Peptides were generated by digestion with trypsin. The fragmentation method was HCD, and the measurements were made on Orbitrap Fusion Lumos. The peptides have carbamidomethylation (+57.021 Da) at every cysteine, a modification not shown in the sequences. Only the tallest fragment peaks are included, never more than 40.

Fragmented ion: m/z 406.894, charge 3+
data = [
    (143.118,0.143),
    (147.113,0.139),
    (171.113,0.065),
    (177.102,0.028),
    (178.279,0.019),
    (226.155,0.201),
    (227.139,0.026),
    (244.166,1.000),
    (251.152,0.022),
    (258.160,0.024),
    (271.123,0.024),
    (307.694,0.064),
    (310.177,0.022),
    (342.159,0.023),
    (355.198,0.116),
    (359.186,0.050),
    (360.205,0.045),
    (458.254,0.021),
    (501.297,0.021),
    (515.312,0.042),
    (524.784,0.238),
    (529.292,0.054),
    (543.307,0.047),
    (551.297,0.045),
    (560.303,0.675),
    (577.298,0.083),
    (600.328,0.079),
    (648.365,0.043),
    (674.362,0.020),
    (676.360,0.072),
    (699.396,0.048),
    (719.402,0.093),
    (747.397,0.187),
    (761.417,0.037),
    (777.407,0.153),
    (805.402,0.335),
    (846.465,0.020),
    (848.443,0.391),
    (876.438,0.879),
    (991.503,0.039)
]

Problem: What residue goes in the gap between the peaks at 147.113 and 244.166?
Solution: It works out to 97.053, which fits proline (P) (residue mass 97.053).

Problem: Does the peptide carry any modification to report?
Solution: No, none.

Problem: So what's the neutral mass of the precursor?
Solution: 1217.660 Da, i.e. (m/z − 1.00728) × 3.

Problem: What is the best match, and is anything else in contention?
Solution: VAMRALGFEPK
Match probability: 0.99

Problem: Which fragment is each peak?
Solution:
- a2, 143.118
- y1, 147.113
- b2, 171.113
- y2-H2O, 226.155
- y2-NH3, 227.139
- y2, 244.166
- y3-H2O, 355.198
- internal AMR, 359.186
- b4, 458.254
- a5, 501.297
- y9^2, 524.784
- b5, 529.292
- y10-H2O^2, 551.297
- y10^2, 560.303
- y5, 577.298
- b7, 699.396
- y7, 761.417
- b8, 846.465

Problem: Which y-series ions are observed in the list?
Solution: y1, y2, y5, y7, y9 and y10.

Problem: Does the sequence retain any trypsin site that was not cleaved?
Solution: Missed cleavages: 1; C-terminal to R4.

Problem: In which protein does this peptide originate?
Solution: Centrin-2 (CETN2, P41208, Homo sapiens), residues 55 to 65; it is shared, with other genes numbering 1.

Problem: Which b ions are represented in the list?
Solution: b2, b4, b5, b7 and b8.